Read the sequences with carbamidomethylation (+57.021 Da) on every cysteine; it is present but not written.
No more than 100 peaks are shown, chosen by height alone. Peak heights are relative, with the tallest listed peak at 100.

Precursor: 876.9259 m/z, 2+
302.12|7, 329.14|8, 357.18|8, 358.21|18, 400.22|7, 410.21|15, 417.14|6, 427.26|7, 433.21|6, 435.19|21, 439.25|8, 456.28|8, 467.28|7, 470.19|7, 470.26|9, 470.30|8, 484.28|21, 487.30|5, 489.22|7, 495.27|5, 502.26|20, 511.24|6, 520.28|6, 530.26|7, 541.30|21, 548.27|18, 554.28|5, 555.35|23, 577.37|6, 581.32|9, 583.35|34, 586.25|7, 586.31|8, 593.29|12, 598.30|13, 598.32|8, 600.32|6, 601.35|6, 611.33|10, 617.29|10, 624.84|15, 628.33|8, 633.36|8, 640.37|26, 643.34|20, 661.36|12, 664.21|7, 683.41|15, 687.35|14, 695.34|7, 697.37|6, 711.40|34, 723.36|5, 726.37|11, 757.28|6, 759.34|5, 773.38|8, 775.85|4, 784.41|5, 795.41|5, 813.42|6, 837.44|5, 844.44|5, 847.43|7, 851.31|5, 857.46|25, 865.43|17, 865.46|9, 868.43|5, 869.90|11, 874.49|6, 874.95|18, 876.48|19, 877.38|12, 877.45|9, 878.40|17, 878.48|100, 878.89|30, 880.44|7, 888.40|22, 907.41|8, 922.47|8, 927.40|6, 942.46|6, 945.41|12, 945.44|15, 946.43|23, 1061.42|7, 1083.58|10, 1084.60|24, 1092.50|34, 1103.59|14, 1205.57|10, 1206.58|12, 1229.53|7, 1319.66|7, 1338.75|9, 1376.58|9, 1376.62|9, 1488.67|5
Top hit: SFAEILFGGVDN[+0.9840]GSPGGK (prob. 99%)
Calculated monoisotopic mass: 1751.8366 Da | Precursor error: +0.4 ppm | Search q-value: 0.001 | Observed mass: 1751.837 Da | Order taken from the database: S1-E4, V10-D11, G13-S14, P15-K18
Peak annotations: 358.21 y4, 427.26 AEIL internal, 435.19 b4, 502.26 y6, 520.28 a5, 530.26 b5-H2O, 548.27 b5, 617.29 y7, 633.36 a6, 643.34 b6-H2O, 661.36 b6, 847.43 b8-H2O, 865.43 b8, 868.43 parent-NH3++, 888.40 y10, 922.47 b9, 927.40 y11-H2O, 945.44 y11, 1092.50 y12, 1205.57 y13, 1206.58 y13 13C

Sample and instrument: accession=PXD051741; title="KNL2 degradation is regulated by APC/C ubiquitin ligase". The sample is from Arabidopsis thaliana. Experimental condition: extract: IgG bead affinity purification, in-gel tryptic digest. Peptides were generated by digestion with trypsin. MS/MS acquired on maXis.